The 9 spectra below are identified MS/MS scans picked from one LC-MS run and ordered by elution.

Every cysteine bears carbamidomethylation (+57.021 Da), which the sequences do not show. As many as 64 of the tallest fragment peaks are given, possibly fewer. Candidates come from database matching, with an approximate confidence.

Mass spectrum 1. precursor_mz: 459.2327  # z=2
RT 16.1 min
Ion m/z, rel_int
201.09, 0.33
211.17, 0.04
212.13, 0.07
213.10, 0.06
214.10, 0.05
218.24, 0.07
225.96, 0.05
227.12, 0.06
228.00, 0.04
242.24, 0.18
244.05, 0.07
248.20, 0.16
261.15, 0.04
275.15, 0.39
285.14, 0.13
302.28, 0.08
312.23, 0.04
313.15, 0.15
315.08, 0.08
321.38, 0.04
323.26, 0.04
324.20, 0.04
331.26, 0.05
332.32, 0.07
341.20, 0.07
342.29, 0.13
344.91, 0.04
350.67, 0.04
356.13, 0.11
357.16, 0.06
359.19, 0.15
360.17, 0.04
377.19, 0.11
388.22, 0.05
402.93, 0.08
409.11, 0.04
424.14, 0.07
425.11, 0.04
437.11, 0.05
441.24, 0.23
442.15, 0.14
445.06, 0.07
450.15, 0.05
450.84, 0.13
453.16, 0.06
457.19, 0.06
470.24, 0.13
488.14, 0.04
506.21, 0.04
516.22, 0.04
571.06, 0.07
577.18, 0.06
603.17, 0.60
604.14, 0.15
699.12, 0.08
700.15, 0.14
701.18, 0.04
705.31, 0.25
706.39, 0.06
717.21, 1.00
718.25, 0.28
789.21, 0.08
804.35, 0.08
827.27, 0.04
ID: TVNPEETK
Match probability: 99%
Formula: C38H64N10O16; Residues whose order the peaks leave open: T1-V2, T7-K8
Peak labels:
201.09	b2
248.20	y2
315.08	b3
359.19	y3-H2O or y6^2
377.19	y3
488.14	y4-H2O
506.21	y4
603.17	y5
604.14	y5 M+1
717.21	y6
718.25	y6 M+1

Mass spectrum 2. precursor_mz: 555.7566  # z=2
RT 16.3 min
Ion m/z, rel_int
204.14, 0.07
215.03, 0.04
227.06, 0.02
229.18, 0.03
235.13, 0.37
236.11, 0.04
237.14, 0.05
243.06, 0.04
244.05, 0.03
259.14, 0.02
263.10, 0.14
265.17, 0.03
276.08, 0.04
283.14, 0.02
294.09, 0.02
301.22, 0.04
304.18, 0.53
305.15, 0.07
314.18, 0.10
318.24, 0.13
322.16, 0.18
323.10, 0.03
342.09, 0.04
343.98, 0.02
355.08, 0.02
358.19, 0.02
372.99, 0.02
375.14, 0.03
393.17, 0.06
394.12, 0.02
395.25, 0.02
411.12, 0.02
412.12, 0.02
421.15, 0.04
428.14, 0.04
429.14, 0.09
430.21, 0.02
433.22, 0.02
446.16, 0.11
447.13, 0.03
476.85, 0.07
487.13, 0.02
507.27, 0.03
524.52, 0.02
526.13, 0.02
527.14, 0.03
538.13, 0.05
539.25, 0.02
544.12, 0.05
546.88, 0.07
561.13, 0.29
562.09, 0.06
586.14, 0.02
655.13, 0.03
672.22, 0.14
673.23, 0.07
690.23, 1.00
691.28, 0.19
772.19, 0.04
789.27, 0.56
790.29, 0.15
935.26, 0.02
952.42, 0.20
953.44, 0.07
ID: GTYVEDQNGK
Match probability: 99%
Formula: C46H71N13O19; Residues whose order the peaks leave open: G1-T2, G9-K10
Peak labels:
204.14	y2
294.09	a3
304.18	b3-H2O
318.24	y3
322.16	b3
393.17	a4
421.15	b4
428.14	y4-H2O
429.14	y4-NH3
430.21	y4-NH3 M+1
446.16	y4
447.13	y4 M+1
544.12	y5-NH3
561.13	y5
562.09	y5 M+1
672.22	y6-H2O
690.23	y6
691.28	y6 M+1
789.27	y7
790.29	y7 M+1
952.42	y8
953.44	y8 M+1

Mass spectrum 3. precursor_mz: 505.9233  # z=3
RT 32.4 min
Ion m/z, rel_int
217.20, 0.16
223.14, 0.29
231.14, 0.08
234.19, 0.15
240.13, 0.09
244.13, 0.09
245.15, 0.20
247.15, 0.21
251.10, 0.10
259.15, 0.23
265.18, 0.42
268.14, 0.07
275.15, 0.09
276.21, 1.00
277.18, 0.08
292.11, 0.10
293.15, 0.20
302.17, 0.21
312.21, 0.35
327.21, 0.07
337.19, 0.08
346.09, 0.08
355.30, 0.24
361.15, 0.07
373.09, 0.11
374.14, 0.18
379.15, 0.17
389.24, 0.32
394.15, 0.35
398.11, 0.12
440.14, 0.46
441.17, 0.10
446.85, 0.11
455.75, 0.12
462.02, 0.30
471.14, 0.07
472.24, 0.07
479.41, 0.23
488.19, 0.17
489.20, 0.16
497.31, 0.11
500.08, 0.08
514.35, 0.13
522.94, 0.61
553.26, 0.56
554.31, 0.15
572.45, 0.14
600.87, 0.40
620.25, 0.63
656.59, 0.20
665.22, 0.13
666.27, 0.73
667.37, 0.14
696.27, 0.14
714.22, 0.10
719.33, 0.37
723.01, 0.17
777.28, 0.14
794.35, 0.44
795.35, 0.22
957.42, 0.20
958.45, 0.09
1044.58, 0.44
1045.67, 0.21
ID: ADEGVSYQLLQHR
Match probability: 99%
Formula: C65H102N20O22; Residues whose order the peaks leave open: H12-R13
Peak labels:
312.21	y2
373.09	b4
398.11	y6^2
440.14	y3
441.17	y3 M+1
479.41	y7^2
500.08	prec-H2O^3
522.94	y8^2
553.26	y4
554.31	y4 M+1
572.45	y9^2
600.87	y10^2
665.22	y11^2
666.27	y5
667.37	y5 M+1
723.01	y12^2
794.35	y6
795.35	y6 M+1
957.42	y7
958.45	y7 M+1
1044.58	y8
1045.67	y8 M+1

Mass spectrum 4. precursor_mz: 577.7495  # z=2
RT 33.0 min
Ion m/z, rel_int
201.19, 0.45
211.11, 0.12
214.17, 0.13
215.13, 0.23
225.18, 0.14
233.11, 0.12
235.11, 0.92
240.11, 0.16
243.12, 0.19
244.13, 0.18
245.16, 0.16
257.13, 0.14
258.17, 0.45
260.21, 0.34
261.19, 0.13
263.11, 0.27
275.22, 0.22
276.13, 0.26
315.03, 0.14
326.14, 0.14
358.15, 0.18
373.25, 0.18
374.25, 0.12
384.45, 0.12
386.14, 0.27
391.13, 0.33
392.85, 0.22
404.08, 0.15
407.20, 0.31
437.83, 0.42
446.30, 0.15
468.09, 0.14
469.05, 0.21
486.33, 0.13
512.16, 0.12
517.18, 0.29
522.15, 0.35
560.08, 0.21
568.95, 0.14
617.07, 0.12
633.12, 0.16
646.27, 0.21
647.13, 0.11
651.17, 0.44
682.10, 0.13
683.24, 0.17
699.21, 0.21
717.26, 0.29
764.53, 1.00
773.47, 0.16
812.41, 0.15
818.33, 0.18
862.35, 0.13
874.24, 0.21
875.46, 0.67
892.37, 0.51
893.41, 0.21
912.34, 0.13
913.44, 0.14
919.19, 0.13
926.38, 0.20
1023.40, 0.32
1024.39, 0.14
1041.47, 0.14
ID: MMQIEDMEK
Match probability: 99%
Formula: C46H79N11O17S3; Residues whose order the peaks leave open: E8-K9
Peak labels:
235.11	a2
258.17	y2-H2O
263.11	b2
276.13	y2
326.14	y5^2
391.13	b3
407.20	y3
512.16	y8^2
522.15	y4
568.95	prec-H2O^2
651.17	y5
764.53	y6
862.35	b7-NH3
892.37	y7
893.41	y7 M+1
1023.40	y8
1024.39	y8 M+1

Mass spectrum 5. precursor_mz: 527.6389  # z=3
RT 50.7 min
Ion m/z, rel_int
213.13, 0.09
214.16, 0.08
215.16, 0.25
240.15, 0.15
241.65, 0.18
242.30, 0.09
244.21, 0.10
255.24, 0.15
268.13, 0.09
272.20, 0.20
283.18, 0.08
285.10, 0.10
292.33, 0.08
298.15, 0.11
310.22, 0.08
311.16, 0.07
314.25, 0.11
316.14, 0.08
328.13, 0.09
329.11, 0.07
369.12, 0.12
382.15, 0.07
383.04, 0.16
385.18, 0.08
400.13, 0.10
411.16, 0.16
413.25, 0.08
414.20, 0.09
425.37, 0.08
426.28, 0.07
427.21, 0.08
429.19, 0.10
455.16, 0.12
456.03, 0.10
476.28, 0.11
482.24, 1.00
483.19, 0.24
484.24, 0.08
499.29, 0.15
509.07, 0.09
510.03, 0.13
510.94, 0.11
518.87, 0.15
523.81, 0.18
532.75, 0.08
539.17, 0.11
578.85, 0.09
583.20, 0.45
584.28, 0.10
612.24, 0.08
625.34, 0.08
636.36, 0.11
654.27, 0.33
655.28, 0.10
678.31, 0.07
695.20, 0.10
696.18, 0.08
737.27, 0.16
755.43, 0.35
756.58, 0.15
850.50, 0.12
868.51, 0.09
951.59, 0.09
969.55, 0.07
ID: ANVDVLTLTATPIPR
Match probability: 99%
Formula: C70H121N19O22; Residues whose order the peaks leave open: A1-V3, L8-T9, P14-R15
Peak labels:
268.13	b3-NH3
272.20	y2
285.10	b3
292.33	y5^2
382.15	b4-H2O
383.04	b4-NH3
385.18	y3
400.13	b4
482.24	y4
483.19	y4 M+1
499.29	b5
532.75	y10-H2O^2
583.20	y5
584.28	y5 M+1
612.24	b6
636.36	y6-H2O
654.27	y6
655.28	y6 M+1
755.43	y7 or y14^2
868.51	y8
969.55	y9

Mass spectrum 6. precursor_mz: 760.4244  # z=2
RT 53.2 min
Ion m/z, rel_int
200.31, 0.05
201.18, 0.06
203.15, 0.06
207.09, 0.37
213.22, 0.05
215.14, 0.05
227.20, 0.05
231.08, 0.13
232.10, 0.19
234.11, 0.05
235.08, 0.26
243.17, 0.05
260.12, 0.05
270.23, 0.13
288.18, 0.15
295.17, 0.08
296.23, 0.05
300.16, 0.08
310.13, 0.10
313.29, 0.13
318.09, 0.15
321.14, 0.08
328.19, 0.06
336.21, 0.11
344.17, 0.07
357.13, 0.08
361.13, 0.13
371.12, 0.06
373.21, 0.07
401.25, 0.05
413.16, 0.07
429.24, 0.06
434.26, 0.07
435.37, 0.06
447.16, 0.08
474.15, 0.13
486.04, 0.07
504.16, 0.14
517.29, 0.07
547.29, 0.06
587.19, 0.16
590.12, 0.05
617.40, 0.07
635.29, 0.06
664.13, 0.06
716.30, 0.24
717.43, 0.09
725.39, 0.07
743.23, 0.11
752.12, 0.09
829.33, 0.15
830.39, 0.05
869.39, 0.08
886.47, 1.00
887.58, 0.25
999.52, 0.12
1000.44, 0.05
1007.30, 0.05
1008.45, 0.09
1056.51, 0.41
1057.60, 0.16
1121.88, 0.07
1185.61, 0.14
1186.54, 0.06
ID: AKLSLDDLFEQIK
Match probability: 90%
Formula: C69H114N16O22; Residues whose order the peaks leave open: A1-K2, S4-L5, L8-F9, E10-Q11, I12-K13
Peak labels:
200.31	b2
243.17	y2-NH3
260.12	y2
295.17	b3-H2O
313.29	b3
504.16	y8^2
517.29	y4
725.39	b7-H2O
743.23	b7

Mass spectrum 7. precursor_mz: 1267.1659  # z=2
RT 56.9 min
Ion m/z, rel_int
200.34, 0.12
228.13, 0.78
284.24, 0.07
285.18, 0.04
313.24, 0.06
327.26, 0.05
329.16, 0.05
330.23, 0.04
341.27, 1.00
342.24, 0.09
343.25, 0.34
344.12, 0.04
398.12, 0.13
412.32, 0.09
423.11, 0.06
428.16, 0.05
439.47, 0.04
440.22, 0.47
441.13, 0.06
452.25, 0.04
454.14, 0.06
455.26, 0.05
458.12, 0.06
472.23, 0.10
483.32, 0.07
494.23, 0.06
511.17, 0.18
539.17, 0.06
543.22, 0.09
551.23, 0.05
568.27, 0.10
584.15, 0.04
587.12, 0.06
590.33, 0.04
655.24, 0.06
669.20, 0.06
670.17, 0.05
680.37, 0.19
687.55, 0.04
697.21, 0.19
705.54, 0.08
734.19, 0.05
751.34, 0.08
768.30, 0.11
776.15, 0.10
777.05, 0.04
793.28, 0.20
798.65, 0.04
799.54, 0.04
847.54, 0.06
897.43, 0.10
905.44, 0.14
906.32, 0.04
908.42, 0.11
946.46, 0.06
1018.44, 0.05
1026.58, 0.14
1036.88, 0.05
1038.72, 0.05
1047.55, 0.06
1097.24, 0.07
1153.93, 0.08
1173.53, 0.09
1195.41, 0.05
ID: NIIVAGEAEEFLPLEDLHAEPVK
Match probability: 99%
Formula: C115H181N27O37; Residues whose order the peaks leave open: N1-I2, L12-E15, L17-H18, P21-K23
Peak labels:
200.34	a2
228.13	b2
313.24	a3
341.27	b3
343.25	y3
412.32	a4
423.11	b4-NH3
440.22	b4
441.13	b4 M+1
454.14	y4-H2O
472.23	y4
483.32	a5
494.23	b5-NH3
511.17	b5
543.22	y5
551.23	b6-NH3
568.27	b6
669.20	a7
680.37	y6 or b7-NH3
697.21	b7
751.34	b8-NH3
768.30	b8
793.28	y7
897.43	b9
908.42	y8
1026.58	b10
1047.55	y19^2
1097.24	y20^2
1173.53	b11

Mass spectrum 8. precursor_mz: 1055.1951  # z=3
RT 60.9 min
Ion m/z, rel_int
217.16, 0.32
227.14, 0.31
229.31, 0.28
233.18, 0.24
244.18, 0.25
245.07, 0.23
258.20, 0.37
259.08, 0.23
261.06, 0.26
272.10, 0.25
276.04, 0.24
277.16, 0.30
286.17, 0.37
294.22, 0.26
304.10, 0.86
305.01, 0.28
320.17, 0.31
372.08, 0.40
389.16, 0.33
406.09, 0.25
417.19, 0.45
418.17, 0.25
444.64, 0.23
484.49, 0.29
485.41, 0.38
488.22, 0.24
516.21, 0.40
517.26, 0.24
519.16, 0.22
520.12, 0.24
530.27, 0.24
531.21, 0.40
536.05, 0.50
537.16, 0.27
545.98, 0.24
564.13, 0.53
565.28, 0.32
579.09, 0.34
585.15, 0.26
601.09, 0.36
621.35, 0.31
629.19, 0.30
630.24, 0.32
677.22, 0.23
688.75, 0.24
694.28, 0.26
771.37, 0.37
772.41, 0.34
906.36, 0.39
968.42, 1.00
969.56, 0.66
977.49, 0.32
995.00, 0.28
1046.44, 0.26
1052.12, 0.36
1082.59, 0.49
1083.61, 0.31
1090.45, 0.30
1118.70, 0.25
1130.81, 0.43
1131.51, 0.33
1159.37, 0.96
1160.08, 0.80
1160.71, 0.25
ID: GDMIFIGIGSANRDPNFFENPEILNINR
Match probability: 90%
Formula: C140H215N39O43S; Residues whose order the peaks leave open: G1-M3, G7-I8, S10-N12, R13-E19, P21-I23, N25-R28
Peak labels:
272.10	y2-NH3
276.04	a3
304.10	b3
417.19	b4
516.21	y4
564.13	b5
629.19	y5
677.22	b6
968.42	y8
969.56	y8 M+1
995.00	y16^2
1082.59	y9
1083.61	y9 M+1
1130.81	y19^2
1159.37	y20^2

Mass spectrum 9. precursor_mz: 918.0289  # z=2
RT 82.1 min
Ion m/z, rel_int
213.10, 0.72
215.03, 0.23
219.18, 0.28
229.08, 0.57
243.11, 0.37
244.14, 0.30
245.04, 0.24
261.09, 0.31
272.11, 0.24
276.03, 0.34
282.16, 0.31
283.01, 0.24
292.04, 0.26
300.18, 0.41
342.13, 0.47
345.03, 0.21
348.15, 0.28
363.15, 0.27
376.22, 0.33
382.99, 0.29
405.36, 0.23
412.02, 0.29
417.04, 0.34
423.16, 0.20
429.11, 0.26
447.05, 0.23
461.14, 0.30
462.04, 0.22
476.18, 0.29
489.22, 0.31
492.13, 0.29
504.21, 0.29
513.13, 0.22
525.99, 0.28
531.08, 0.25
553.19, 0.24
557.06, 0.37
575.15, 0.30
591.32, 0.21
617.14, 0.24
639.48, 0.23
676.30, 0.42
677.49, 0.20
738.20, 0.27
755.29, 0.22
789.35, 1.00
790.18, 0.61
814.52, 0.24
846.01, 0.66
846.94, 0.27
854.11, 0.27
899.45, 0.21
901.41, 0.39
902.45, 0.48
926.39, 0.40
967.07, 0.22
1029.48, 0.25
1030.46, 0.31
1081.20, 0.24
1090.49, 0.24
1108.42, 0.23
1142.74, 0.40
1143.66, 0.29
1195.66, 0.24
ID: VSLFM(ox)VLQSGLAALLTR
Match probability: 90%
Formula: C83H143N21O23S; Residues whose order the peaks leave open: V1-L3, M5-V6, G10-L15, T16-R17
Peak labels:
272.11	a3
276.03	y2
282.16	b3-H2O
300.18	b3
429.11	b4-H2O
447.05	b4
814.52	y8
901.41	y9
1029.48	y10
1142.74	y11
1143.66	y11 M+1

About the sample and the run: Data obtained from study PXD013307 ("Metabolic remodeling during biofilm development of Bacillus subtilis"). The origin of the sample is Bacillus subtilis subsp. subtilis NCIB 3610 = ATCC 6051 = DSM 10. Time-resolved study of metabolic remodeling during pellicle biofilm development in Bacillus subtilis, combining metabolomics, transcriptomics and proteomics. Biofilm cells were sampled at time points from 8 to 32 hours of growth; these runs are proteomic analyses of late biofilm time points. The sample: strain: NCIB 3610; material: pellicle biofilm cells; time: 32 h. Peptides were produced with trypsin as the protease. Spectra were acquired by HCD fragmentation. Fragment tolerance: 0.5 m/z.